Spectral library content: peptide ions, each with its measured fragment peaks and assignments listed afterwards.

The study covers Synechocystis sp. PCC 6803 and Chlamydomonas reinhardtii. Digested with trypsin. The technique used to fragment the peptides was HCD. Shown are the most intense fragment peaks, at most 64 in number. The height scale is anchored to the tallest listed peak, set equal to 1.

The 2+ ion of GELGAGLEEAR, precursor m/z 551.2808
(915.487,0.162) "y9"
(819.831,0.068)
(802.403,1.000) "y8"
(745.380,0.234) "y7"
(674.346,0.619) "y6"
(640.251,0.059)
(617.324,0.109) "y5"
(541.605,0.156)
(541.271,0.087)
(519.585,0.057)
(504.240,0.140) "y4"
(435.675,0.057)
(306.047,0.063)
(299.170,0.065) "int. LGAG"
(246.156,0.108) "y2"
(226.280,0.640)
(226.264,0.215)
(213.087,0.081)
(200.672,0.058)
(187.072,0.279) "b2"
(176.612,0.057)
(175.118,0.107) "y1"
(171.113,0.106) "int. LG"
(159.076,0.124) "a2"
(141.066,0.086)
(129.066,0.067) "int. GA"
Confidence in the match: high

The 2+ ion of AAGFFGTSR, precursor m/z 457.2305
(930.354,0.052)
(771.378,0.239) "y7"
(733.281,0.051)
(684.379,0.162)
(682.375,0.062)
(567.286,0.206) "y5"
(519.311,0.075)
(420.219,0.163) "y4"
(407.230,0.090)
(392.819,0.056)
(304.276,0.047)
(260.028,0.047)
(226.275,1.000)
(201.123,0.281)
(200.102,0.060) "b3"
(183.205,0.049)
(152.014,0.049)
(143.081,0.111) "b2"
(136.076,0.145)
(129.103,0.047)
(120.081,0.222) "Imm-F"
Confidence in the match: high

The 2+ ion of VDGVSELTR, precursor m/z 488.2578
(876.544,0.050)
(876.439,1.000) "y8"
(858.430,0.199) "y8-H2O"
(840.422,0.032)
(796.134,0.024)
(761.413,1.000) "y7"
(744.403,0.044)
(704.394,0.115) "y6"
(630.141,0.023)
(629.348,0.050)
(628.351,0.032)
(617.360,0.209)
(562.275,0.033)
(389.249,0.134) "y3"
(386.915,0.025)
(376.478,0.023)
(375.813,0.023)
(339.405,0.024)
(313.151,0.027)
(288.202,0.039)
(272.124,0.063) "b3"
(226.286,0.056)
(226.270,0.233)
(215.139,0.028) "int. LT"
(215.103,0.251) "b2"
(187.108,0.255) "a2"
(175.119,0.149) "y1"
(169.097,0.138)
(150.335,0.026)
(143.118,0.052)
(136.431,0.021)
(130.086,0.026)
(127.050,0.029)
(120.081,0.032)
Confidence in the match: high